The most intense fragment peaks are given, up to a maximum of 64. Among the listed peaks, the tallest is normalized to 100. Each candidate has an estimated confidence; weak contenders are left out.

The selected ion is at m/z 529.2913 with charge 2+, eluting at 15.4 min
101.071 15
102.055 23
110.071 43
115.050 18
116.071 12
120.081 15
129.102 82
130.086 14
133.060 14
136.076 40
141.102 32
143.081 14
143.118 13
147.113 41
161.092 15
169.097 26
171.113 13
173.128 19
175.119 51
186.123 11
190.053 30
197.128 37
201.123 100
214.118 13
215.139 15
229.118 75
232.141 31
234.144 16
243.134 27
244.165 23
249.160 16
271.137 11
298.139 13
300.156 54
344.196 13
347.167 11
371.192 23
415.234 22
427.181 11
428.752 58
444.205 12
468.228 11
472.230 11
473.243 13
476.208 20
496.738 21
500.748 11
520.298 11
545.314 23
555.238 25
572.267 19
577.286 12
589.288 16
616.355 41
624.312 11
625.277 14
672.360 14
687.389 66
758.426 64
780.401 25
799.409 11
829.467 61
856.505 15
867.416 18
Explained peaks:
y1 175.119
y3 545.314
y4 616.355
y5 687.389
y5 2+ 344.196
y6 758.426
y7 829.467
y7 2+ 415.234
b2 229.118
b3 300.156
b4 371.192
a2 201.123
internal-AAA 214.118
internal-AAQ 271.137
immonium Q 101.071
Candidate: DLAAAAQK[GG]R, probability 0.99
Chemical formula: C43H76N16O15 | Error: +0.4 ppm | Bonds covered: 6 of 8 | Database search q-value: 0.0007 | Precursor neutral mass: 1056.568 Da

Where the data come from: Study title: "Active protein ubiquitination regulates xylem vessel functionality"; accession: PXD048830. Organism: Arabidopsis thaliana. Sample details: material: seedling; treatment: dexamethasone (DEX); dose: 10 uM; time: 6 h; medium: Murashige and Skoog medium; extract: ubiquitin remnant (K-ε-GG) peptide immunoprecipitation. The peptides result from digestion with trypsin. Spectra were acquired by HCD fragmentation; the instrument was Q Exactive Plus.